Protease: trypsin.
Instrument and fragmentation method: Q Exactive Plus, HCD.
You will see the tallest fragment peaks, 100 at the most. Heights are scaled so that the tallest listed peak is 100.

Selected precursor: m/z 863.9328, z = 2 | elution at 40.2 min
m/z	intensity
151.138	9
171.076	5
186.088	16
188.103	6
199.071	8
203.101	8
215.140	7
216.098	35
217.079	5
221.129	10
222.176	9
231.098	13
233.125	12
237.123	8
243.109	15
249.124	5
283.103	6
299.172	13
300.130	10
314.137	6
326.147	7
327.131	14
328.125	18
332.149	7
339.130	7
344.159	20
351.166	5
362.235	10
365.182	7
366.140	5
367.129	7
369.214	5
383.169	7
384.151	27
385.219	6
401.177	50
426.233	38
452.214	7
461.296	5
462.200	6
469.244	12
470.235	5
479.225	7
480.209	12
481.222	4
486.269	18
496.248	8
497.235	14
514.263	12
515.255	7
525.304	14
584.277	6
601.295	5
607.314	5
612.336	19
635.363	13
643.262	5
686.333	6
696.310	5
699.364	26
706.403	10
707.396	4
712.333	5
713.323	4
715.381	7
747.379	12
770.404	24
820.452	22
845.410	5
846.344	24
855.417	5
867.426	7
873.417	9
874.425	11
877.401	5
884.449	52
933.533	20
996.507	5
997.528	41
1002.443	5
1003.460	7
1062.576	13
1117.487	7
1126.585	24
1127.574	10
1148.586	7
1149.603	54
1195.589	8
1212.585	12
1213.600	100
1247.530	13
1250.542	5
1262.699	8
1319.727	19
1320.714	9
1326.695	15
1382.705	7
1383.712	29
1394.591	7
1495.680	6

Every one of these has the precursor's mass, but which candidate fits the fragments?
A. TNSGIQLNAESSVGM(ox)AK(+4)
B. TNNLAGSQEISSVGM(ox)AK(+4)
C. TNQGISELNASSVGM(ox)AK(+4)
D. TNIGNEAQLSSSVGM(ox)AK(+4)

Chosen: C (TNQGISELNASSVGM(ox)AK(+4)). How many b and y ions match? 10 for A, 11 for B, 20 for C and 8 for D.

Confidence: 0.99
Peak annotations: y1+ (151.138) | internal QG (186.088) | a2+ (188.103) | b2-NH3+ (199.071) | b2+ (216.098) | y2+ (222.176) | internal NQ (243.109) | internal QGI (299.172) | internal NQG (300.130) | b3-H2O+ (326.147) | b3-NH3+ (327.131) | b3+ (344.159) | y4-CH4SO+ (362.235) | y3+ (369.214) | b4-H2O+ (383.169) | b4-NH3+ (384.151) | b4+ (401.177) | y4+ (426.233) | a5+ (486.269) | b5-H2O+ (496.248) | b5-NH3+ (497.235) | b5+ (514.263) | y5+ (525.304) | b6-NH3+ (584.277) | b6+ (601.295) | y12++ (607.314) | y6+ (612.336) | y7-CH4SO+ (635.363) | y7+ (699.364) | y8-CH4SO+ (706.403) | b7-H2O+ (712.333) | b7-NH3+ (713.323) | y15-H2O++ (747.379) | y8+ (770.404) | y9-CH4SO+ (820.452) | p-NH3++ (855.417) | y9-NH3+ (867.426) | y9+ (884.449) | y10-CH4SO+ (933.533) | y10+ (997.528) | y11-CH4SO+ (1062.576) | y11+ (1126.585) | y12-CH4SO+ (1149.603) | y12-H2O+ (1195.589) | y12+ (1213.600) | y13-CH4SO+ (1262.699) | y13+ (1326.695) | y14+ (1383.712)